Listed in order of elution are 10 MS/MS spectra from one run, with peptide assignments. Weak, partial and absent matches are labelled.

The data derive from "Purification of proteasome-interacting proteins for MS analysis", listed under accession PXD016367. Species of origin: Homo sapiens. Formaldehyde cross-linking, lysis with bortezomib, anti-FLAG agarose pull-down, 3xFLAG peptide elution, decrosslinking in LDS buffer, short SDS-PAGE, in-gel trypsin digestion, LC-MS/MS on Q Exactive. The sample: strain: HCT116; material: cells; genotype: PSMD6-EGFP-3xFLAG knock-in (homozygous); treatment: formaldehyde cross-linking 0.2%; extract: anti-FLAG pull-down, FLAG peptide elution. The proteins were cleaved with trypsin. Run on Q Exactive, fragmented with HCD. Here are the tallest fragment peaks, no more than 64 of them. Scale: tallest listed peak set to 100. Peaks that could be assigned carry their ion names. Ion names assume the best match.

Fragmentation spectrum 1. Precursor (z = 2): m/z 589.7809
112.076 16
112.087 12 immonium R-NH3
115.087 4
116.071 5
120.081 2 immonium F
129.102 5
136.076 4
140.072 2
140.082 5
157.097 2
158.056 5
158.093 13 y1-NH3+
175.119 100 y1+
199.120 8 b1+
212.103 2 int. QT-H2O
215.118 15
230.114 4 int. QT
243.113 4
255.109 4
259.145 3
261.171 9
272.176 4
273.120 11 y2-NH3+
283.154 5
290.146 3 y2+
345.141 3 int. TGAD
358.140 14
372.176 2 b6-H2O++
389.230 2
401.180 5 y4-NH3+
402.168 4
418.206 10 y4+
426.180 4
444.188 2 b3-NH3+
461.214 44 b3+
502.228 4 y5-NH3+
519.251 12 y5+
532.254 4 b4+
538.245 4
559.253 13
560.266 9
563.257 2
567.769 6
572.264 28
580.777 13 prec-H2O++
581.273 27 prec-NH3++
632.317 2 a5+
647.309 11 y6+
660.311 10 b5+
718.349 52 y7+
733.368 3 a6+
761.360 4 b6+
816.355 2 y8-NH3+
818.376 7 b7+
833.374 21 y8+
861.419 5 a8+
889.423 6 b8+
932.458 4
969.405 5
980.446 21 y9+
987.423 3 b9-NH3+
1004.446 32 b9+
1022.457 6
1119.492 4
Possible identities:
  [Acetyl]-RFDAQTGADR - highly likely
Molecular formula: C48H75N17O18 | Precursor error: -0.3 ppm

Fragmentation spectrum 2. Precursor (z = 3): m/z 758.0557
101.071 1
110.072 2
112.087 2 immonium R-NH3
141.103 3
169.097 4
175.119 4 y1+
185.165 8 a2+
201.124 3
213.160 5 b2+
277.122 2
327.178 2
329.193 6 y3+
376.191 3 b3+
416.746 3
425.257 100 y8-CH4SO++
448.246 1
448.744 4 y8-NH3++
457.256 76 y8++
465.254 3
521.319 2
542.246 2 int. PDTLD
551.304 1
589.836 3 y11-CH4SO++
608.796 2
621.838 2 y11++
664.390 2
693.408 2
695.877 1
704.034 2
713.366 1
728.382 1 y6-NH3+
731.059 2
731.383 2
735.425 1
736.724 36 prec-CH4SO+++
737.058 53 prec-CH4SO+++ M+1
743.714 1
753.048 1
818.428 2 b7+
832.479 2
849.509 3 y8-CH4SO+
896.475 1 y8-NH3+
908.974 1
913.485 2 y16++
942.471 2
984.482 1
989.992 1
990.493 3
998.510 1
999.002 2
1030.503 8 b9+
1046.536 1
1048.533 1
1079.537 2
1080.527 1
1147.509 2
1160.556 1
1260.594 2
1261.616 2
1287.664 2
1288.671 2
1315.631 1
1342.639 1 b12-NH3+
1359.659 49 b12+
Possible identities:
  VLM[Dioxidation]ATNRPDTLDPALM[Oxidation]RPGR - less likely

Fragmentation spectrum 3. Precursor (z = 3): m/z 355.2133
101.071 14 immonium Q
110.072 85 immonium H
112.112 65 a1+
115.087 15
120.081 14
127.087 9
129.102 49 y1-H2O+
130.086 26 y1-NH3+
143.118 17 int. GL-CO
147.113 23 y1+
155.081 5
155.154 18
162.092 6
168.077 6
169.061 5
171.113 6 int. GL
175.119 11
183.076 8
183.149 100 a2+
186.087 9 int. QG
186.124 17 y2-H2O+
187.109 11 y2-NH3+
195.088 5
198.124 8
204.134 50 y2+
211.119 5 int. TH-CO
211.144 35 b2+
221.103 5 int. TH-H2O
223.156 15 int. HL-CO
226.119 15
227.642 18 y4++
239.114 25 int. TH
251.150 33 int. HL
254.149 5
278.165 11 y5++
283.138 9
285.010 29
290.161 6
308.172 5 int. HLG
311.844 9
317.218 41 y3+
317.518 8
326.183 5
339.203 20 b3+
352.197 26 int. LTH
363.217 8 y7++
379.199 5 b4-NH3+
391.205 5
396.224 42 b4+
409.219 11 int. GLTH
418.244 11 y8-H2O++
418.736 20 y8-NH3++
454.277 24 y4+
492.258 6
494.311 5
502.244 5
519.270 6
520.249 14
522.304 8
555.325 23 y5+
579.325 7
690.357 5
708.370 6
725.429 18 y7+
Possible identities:
  [Delta:H(2)C(2)]-LAQGLTHLGK - highly likely
Precursor error: -0.5 ppm

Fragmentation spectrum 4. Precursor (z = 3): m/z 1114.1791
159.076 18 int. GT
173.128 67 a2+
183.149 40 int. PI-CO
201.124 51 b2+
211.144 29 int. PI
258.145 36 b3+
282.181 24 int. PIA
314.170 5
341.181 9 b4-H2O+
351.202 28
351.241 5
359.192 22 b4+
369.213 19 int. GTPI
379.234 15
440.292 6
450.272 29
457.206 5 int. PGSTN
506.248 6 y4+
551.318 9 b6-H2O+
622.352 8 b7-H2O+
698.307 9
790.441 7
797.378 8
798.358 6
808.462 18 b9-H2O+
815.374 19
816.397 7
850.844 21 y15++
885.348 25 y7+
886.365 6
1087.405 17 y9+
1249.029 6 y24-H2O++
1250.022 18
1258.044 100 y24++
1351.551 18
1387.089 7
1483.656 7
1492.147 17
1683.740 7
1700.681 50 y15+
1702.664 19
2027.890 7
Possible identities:
  TVGTPIASVPGSTNTGTVPGSEKDSDSM[Dioxidation]ETEEK - about even

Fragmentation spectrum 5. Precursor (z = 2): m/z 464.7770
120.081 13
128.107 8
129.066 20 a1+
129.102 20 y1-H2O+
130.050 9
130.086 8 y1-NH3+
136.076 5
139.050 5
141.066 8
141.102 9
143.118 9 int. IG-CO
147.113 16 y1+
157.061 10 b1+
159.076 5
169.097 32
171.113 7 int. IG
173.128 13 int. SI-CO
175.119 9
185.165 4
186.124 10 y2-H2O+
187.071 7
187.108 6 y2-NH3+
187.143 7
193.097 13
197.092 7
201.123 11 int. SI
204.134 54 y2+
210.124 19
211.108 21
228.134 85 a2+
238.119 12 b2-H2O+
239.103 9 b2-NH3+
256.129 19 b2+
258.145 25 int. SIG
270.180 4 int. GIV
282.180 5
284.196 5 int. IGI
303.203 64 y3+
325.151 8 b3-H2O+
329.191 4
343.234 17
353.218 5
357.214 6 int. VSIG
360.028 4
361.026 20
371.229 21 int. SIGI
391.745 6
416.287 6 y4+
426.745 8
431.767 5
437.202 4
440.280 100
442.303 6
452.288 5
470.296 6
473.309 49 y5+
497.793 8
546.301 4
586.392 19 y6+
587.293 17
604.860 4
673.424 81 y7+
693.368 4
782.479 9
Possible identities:
  [Acetyl]-NVSIGIVGK - highly likely
Molecular formula: C41H73N11O13 | Precursor error: +0.6 ppm

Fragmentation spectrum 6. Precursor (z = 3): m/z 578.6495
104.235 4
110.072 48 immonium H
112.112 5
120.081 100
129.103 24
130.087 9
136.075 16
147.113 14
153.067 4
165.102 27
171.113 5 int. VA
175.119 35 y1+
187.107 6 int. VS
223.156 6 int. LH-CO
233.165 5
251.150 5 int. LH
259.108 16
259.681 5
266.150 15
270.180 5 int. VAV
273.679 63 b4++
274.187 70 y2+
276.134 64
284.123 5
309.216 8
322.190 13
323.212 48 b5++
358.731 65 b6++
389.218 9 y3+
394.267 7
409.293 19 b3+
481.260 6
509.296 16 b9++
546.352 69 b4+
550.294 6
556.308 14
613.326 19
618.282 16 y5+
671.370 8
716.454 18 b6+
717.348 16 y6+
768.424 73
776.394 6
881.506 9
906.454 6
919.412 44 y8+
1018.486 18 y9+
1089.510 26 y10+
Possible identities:
  [Delta:H(2)C(2)]-RLLHVAVSDVNDDVR - highly likely
Precursor error: +2.7 ppm

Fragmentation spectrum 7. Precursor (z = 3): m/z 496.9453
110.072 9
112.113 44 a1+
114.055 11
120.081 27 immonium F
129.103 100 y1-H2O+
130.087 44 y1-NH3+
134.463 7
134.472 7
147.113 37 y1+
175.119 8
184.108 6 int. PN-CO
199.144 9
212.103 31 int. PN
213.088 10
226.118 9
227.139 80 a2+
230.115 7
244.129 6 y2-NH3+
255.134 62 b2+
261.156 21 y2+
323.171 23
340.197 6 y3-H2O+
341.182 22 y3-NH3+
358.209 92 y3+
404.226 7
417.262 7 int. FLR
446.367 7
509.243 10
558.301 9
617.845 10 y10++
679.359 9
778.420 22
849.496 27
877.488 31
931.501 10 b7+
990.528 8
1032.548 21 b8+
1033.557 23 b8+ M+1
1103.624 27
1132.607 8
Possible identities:
  [Delta:H(2)C(2)]-LDFLRPYTVPNK - highly likely
Precursor error: +0.3 ppm

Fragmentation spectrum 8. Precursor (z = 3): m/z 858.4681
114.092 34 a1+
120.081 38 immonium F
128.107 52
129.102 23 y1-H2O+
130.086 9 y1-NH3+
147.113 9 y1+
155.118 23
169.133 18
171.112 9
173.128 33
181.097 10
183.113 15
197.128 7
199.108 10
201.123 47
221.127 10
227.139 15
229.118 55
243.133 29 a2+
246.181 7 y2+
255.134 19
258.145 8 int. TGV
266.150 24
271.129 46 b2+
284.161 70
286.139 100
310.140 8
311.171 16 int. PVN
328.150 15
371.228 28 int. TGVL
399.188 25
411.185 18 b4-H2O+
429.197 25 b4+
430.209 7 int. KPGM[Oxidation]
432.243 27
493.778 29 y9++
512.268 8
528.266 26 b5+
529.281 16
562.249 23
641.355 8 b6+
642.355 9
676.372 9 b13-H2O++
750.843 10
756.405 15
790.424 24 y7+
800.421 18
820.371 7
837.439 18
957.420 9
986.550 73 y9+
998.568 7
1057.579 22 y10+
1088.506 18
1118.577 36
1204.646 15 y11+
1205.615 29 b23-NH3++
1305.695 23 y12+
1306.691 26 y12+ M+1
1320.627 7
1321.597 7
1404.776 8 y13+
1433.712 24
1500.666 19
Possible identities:
  [Acetyl]-VETGVLKPGM[Oxidation]VVTFAPVNVTTEVK - more likely than not
  [Acetyl]-VETGVLKP[Oxidation]GMVVTFAPVNVTTEVK - less likely
These differ only in where the modification sits.

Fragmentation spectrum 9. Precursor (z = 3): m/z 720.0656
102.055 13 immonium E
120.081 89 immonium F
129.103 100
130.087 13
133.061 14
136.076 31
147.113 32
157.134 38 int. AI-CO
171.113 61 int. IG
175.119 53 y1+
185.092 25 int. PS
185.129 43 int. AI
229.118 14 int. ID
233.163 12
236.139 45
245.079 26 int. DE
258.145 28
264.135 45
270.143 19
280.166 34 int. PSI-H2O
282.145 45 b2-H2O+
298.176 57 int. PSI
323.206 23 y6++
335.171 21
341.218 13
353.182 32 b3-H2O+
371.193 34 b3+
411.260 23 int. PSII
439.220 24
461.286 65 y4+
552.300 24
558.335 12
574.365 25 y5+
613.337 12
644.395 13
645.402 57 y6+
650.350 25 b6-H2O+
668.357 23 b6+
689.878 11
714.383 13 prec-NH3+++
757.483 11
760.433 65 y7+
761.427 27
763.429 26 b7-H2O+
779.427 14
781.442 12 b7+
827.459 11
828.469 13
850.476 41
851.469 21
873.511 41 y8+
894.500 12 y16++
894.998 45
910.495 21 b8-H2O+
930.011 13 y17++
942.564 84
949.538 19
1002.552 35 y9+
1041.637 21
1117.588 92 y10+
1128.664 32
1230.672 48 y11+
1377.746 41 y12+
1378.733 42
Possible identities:
  [Acetyl]-EKAPSIIFIDELDAIGTKR - more likely than not

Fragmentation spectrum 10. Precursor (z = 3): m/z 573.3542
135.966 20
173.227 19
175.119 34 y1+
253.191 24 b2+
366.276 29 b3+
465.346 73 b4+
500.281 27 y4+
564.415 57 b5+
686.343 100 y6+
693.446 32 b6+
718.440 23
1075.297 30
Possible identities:
  [Delta:H(2)C(2)]-LLIVVELLLGEIPDR - highly likely
Precursor error: +1.1 ppm